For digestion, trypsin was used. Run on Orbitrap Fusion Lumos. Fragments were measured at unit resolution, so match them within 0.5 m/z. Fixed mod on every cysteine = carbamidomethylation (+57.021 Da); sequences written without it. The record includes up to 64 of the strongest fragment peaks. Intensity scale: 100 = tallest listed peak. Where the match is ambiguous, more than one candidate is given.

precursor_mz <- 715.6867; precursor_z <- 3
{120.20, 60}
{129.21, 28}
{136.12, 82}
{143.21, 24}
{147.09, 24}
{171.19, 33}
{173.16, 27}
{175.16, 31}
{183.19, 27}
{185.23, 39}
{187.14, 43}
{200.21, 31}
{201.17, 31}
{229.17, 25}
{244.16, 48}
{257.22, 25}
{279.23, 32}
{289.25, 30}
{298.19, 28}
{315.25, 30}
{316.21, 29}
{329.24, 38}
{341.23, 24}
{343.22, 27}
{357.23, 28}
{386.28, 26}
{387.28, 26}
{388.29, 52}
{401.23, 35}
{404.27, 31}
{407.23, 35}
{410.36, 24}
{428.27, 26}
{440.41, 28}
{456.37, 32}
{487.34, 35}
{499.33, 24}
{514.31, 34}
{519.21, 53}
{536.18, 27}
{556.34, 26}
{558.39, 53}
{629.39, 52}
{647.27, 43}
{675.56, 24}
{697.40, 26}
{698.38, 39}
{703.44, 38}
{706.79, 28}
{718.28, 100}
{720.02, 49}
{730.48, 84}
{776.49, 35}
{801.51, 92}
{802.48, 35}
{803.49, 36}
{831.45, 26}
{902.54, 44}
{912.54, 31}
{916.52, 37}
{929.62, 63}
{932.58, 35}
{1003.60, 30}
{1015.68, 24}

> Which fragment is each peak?
- 718.28: b6
- 801.51: y9
- 730.48: y8
- 136.12: immonium Y
- 929.62: y10
- 519.21: b4
- 558.39: y6
- 388.29: y4
- 629.39: y7
- 902.54: b8
- 647.27: b5
- 487.34: y5
- 802.48: y9 iso1
- 404.27: b3
- 200.21: y2-18
- 289.25: y3
- 129.21: y1-18
- 831.45: b7
- 147.09: y1

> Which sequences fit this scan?
[Gln->pyro-Glu]-QEYDQALADAQQATAAVVAAK
Confidence: confident

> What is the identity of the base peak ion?
The identity of the m/z 718.28 peak is b6: the first 6 residues (QEYDQA), charge 1+.

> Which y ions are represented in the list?
y1, y3, y4, y5, y6, y7, y8, y9 and y10.